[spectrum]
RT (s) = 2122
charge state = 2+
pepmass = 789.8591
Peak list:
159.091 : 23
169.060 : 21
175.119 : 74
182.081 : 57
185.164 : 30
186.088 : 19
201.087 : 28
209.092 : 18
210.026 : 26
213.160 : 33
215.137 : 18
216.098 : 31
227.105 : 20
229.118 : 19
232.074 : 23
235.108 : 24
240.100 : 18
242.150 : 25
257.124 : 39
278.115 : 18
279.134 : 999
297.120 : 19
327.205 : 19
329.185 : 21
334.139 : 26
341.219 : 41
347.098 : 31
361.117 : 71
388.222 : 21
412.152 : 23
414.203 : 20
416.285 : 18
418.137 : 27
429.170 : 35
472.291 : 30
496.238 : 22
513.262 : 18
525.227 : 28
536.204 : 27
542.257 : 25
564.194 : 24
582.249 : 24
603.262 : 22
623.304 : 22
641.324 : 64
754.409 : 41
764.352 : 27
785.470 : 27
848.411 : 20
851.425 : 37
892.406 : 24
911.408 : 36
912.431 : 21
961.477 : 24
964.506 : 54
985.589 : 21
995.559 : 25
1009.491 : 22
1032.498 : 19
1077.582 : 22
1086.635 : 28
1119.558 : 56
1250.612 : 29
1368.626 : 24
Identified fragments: 182.081 [y1+], 279.134 [y2+], 213.160 [b2+], 341.219 [b3+], 641.324 [b6+], 754.409 [b7+], 185.164 [a2+], 186.088 [internal-QG], 201.087 [internal-AE], 209.092 [internal-EP-H2O], 227.105 [internal-EP], 229.118 [internal-DI], 232.074 [internal-C(+57.02)A], 242.150 [internal-LQ], 257.124 [internal-QQ], 361.117 [internal-EC(+57.02)A], 418.137 [internal-GEC(+57.02)A], 429.170 [internal-QQGD]
Leading candidate: VLQQGDIGEC(+57.02)AEPY [0.80]
Measured neutral mass: 1577.704 Da

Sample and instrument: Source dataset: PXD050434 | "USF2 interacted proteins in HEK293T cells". Organism of origin: Homo sapiens. Recorded for this sample: strain: HEK293T; material: cells; genotype: overexpression of GFP-USF2; treatment: GFP-Trap pull-down (bait GFP-USF2); extract: GFP-Trap eluate. Proteolysis: trypsin. The instrument in this experiment was Orbitrap Exploris 240; ions were fragmented by HCD.